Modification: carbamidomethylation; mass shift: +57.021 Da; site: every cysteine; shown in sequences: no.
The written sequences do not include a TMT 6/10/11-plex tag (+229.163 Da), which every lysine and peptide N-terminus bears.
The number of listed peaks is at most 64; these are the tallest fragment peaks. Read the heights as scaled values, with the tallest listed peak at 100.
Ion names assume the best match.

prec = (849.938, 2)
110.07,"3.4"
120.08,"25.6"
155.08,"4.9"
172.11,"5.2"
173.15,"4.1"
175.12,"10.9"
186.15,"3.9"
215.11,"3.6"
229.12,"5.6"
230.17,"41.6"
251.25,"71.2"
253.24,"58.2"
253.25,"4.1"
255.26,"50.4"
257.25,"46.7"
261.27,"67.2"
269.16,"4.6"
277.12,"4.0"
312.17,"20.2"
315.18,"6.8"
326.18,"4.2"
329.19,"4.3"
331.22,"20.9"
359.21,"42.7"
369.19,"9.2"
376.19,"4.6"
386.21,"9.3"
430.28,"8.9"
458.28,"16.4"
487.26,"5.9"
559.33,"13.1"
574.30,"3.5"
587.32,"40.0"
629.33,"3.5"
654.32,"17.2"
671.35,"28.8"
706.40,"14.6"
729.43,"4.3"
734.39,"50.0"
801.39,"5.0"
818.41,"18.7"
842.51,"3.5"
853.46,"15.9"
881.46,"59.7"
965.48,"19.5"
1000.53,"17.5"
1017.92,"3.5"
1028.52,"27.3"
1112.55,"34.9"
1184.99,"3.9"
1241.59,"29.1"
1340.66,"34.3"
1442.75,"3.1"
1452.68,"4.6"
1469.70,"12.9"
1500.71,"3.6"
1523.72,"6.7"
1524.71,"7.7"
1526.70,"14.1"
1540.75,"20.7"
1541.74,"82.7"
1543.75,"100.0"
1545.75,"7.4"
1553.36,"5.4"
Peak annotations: 881.46 -> b5; 734.39 -> b4; 359.21 -> b1; 230.17 -> whole tag; 587.32 -> b3; 1112.55 -> y10; 1340.66 -> y12; 1241.59 -> y11; 671.35 -> y7; 1028.52 -> b6; 120.08 -> imm(F); 331.22 -> a1; 312.17 -> y3-NH3; 965.48 -> y9; 818.41 -> y8; 1000.53 -> a6; 654.32 -> y7-NH3; 458.28 -> b2; 853.46 -> a5; 706.40 -> a4; 559.33 -> a3; 175.12 -> y1; 386.21 -> y4; 369.19 -> y4-NH3; 430.28 -> a2; 487.26 -> y5; 229.12 -> int(VE); 801.39 -> y8-NH3; 155.08 -> int(GP); 376.19 -> int(VEF); 329.19 -> y3; 277.12 -> int(EF); 215.11 -> y2-NH3; 574.30 -> y6
Proposed peptides:
* EVEFFFPSTGPGR	almost certain, 99%
Modified residues: only the fixed ones
Formula: C77[13C]4H116N17[15N]O22
Monoisotopic mass: 1697.8616 Da
Explained intensity: 52%
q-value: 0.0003
Precursor neutral mass: 1697.861 Da

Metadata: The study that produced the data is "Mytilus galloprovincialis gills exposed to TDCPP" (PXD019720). Species of origin: Mytilus galloprovincialis. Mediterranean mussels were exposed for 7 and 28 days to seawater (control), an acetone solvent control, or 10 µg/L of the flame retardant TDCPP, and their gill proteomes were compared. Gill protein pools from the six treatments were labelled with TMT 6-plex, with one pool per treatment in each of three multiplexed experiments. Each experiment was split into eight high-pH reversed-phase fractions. Sample conditions: run type: fraction series; material: gills; mixed conditions: control, solvent control (acetone) and TDCPP 10 µg/L at 7 and 28 days; extract: high pH reversed-phase peptide fraction; fraction: fraction 5. The proteins underwent trypsin digestion. Note that the instrument was LTQ Orbitrap Elite.